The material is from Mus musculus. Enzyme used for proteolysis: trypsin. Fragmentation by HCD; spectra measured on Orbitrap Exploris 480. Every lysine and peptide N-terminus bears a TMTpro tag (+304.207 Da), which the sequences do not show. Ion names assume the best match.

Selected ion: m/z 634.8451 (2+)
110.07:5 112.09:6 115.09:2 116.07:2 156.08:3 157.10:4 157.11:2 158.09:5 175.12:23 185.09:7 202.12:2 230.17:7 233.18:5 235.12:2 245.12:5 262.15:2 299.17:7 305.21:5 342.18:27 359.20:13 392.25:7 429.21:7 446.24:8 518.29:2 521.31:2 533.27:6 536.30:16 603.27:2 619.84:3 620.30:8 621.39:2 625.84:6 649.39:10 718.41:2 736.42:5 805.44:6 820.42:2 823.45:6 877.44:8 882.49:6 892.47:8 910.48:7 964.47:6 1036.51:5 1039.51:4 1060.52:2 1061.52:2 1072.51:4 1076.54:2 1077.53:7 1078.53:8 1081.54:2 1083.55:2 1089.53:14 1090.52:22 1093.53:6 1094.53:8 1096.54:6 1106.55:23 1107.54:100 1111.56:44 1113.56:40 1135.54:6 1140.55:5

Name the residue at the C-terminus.
R = arginine.

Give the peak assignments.
Imm-R-NH3 112.09; y1-H2O+ 157.11; y1-NH3+ 158.09; y1+ 175.12; y2-NH3+ 245.12; y2+ 262.15; cleaved tag 305.21; y3-NH3+ 342.18; y3+ 359.20; b1+ 392.25; y4-NH3+ 429.21; y4+ 446.24; b3-H2O+ 518.29; y5+ 533.27; b3+ 536.30; y6-NH3+ 603.27; y6+ 620.30; a4+ 621.39; p-H2O++ 625.84; b4+ 649.39; b5-H2O+ 718.41; b5+ 736.42; b6-H2O+ 805.44; y8+ 820.42; b6+ 823.45; y9+ 877.44; a7+ 882.49; b7-H2O+ 892.47; b7+ 910.48

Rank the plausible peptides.
1. SGSISSSPSR (confidence 0.99)

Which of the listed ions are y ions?
y1, y2, y3, y4, y5, y6, y8 and y9.

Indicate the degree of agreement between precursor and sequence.
Expected m/z 634.8419; deviation +5.0 ppm.